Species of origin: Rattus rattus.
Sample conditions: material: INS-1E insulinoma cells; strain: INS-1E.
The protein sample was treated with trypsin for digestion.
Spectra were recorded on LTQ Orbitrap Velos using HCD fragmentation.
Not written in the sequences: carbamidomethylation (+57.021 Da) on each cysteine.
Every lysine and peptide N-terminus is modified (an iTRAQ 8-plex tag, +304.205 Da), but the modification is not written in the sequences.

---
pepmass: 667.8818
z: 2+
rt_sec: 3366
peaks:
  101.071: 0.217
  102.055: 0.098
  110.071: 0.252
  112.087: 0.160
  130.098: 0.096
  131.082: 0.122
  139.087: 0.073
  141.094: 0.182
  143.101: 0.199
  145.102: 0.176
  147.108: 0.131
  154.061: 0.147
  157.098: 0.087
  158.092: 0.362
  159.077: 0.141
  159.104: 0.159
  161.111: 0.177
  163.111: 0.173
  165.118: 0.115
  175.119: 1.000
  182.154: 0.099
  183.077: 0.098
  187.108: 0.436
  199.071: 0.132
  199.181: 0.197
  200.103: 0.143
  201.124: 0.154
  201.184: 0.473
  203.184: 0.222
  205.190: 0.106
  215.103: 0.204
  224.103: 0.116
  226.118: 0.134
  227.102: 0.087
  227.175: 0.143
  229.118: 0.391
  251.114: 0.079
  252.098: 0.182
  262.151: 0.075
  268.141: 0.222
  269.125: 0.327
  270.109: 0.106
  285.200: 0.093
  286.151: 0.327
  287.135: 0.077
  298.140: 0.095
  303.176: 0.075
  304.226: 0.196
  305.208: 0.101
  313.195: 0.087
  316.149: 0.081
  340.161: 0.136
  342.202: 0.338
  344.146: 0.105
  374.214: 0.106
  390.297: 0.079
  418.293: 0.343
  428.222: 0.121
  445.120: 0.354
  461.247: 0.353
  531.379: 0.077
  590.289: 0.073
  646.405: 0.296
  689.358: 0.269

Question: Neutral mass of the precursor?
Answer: That works out to 1333.749 Da: (m/z − 1.00728) × 2.

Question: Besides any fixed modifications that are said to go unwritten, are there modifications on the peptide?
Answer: No, there is none to report.

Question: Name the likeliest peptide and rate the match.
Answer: LLDVESAQR (0.99)

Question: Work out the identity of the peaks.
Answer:
  175.119 y1
  158.092 y1-NH3
  461.247 y4
  418.293 b1
  286.151 y2-NH3
  646.405 b3
  689.358 y6
  101.071 Imm-Q
  112.087 Imm-R-NH3
  374.214 y3
  344.146 internal-DVE
  305.208 whole tag
  102.055 Imm-E
  298.140 internal-VES-H2O
  316.149 internal-VES
  390.297 a1
  531.379 b2
  287.135 y5-NH3++
  303.176 y2
  590.289 y5

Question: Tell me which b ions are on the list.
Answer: b1, b2 and b3.

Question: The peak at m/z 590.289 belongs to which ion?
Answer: Ion: y5. m/z: 590.289. Corresponds to the last 5 residues (ESAQR), charge 1+.

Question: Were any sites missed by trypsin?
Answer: No missed sites.